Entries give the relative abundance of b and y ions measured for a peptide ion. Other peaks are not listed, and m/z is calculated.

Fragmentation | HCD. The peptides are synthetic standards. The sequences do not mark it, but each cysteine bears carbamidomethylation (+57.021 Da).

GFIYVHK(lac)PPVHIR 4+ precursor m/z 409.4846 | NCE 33
175.12 28 y1+
205.10 5 b2+
213.13 6 y3++
288.20 10 y2+
311.20 4 y5++
352.54 22 y8+++
359.72 18 y6++
385.56 5 y9+++
425.26 22 y3+
439.92 2 y10+++
459.78 10 y7++
524.33 6 y4+
528.31 14 y8++
621.38 23 y5+
718.44 100 y6+
918.55 18 y7+
1055.61 3 y8+

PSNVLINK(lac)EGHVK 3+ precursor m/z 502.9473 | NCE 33
147.11 31 y1+
185.09 10 b2+
246.18 14 y2+
299.14 45 b3+
383.24 11 y3+
385.21 6 y6++
398.20 100 b4+
440.26 38 y4+
442.24 7 y7++
469.77 5 b8++
498.78 3 y8++
511.29 59 b5+
555.32 3 y9++
569.30 40 y5+
624.37 13 b6+
705.39 2 y12++
738.41 1 b7+
769.42 36 y6+
883.46 75 y7+
996.55 24 y8+
1109.63 13 y9+
1208.70 2 y10+

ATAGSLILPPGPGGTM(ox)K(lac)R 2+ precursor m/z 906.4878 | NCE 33
173.09 3 b2+
175.12 6 y1+
301.15 4 b4+
388.18 5 b5+
494.75 3 y9++
501.27 12 b6+
543.27 30 y10++
614.35 10 b7+
727.43 3 b8+
756.42 5 y14++
834.41 4 y7+
891.44 5 y8+
988.49 11 y9+
1085.54 100 y10+
1198.62 21 y11+
1311.71 6 y12+
1511.83 9 y14+

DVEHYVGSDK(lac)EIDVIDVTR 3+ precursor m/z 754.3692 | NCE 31
175.12 54 y1+
215.10 12 b2+
276.17 21 y2+
351.71 11 y6++
375.24 23 y3+
400.68 3 b7++
409.22 3 y7++
444.20 10 b8++
481.20 21 b4+
490.26 63 y4+
601.77 3 b10++
603.35 88 y5+
630.35 1 y10++
644.27 19 b5+
702.41 54 y6+
722.83 4 b12++
743.34 42 b6+
780.35 10 b13++
800.36 22 b7+
809.42 6 y14++
817.44 100 y7+
886.42 3 b15++
887.39 2 b8+
930.53 52 y8+
959.48 3 y16++
1002.42 20 b9+
1059.57 18 y9+
1202.53 21 b10+
1331.57 36 b11+

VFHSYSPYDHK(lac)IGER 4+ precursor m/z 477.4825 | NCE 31
175.12 56 y1+
181.10 3 y3++
247.14 2 b2+
304.16 17 y2+
361.18 26 y3+
384.20 28 b3+
396.20 25 y9+++
406.22 24 y6++
409.70 1 b7++
463.74 15 y7++
471.24 8 b4+
474.27 24 y4+
516.25 2 b12+++
545.27 46 y8++
554.26 12 y13+++
593.80 100 y9++
617.27 5 b10++
634.30 5 b5+
637.31 10 y10++
674.38 22 y5+
718.84 1 y11++
721.33 6 b6+
762.36 10 y12++
802.38 1 b13++
811.44 13 y6+
926.47 8 y7+
1089.53 2 y8+
1096.47 1 b9+
1186.59 1 y9+

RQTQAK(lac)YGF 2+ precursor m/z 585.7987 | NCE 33
166.09 44 y1+
223.11 37 y2+
285.17 3 b2+
386.17 10 y3+
386.21 3 b3+
393.22 5 b6++
474.75 2 b7++
503.26 2 b8++
585.31 66 b5+
785.43 100 b6+
948.49 38 b7+
1005.51 25 b8+

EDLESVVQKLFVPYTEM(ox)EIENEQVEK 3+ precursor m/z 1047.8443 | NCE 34
147.11 68 y1+
245.08 34 b2+
276.16 25 y2+
375.22 41 y3+
746.37 49 y6+
875.41 69 y7+
988.49 75 y8+
1117.54 100 y9+
1288.68 77 b11+

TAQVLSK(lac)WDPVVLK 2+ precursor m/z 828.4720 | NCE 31
147.11 100 y1+
173.09 17 b2+
260.20 58 y2+
301.15 71 b3+
359.27 23 y3+
400.22 40 b4+
513.30 11 b5+
555.39 61 y5+
670.41 22 y6+
856.49 21 y7+
1056.61 26 y8+
1143.64 6 y9+
1256.72 40 y10+

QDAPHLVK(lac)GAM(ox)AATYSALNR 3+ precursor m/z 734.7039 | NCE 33
175.12 20 y1+
244.09 9 b2+
289.16 8 y2+
315.13 7 b3+
402.25 7 y3+
473.28 15 y4+
481.26 6 b8++
509.77 21 b9++
545.29 23 b10++
549.24 3 b5+
560.32 51 y5+
618.81 18 b11++
654.32 7 b12++
662.33 10 b6+
723.38 54 y6+
761.39 22 b7+
824.43 100 y7+
895.46 56 y8+
944.49 10 y17++
961.51 13 b8+
966.50 48 y9+
1018.53 8 b9+
1089.57 18 b10+
1113.54 9 y10+
1184.57 2 y11+
1241.59 7 y12+
1307.64 2 b12+
1441.71 2 y13+

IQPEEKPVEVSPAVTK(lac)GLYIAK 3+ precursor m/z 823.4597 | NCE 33
147.11 40 y1+
218.15 31 y2+
242.15 100 b2+
331.23 12 y3+
432.76 8 y7++
483.29 11 y8++
494.30 23 y4+
597.29 6 b5+
616.87 28 y11++
664.40 40 y6+
864.52 25 y7+
965.57 59 y8+
1064.64 22 y9+
1114.11 54 y20++
1135.67 13 y10+
1149.61 7 b10+
1232.72 70 y11+
1236.65 9 b11+
1319.76 32 y12+
1418.83 9 y13+
1547.87 8 y14+
1743.99 38 y16+

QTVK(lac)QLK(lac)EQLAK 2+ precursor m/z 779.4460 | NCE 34
147.11 41 y1+
218.15 60 y2+
230.11 39 b2+
329.18 84 b3+
331.23 28 y3+
459.29 31 y4+
529.30 12 b4+
588.34 56 y5+
615.36 15 y9++
657.36 4 b5+
770.44 79 b6+
788.45 76 y6+
901.54 100 y7+
1029.59 90 y8+
1099.60 11 b8+
1227.66 4 b9+
1229.71 73 y9+
1328.78 36 y10+
1429.83 6 y11+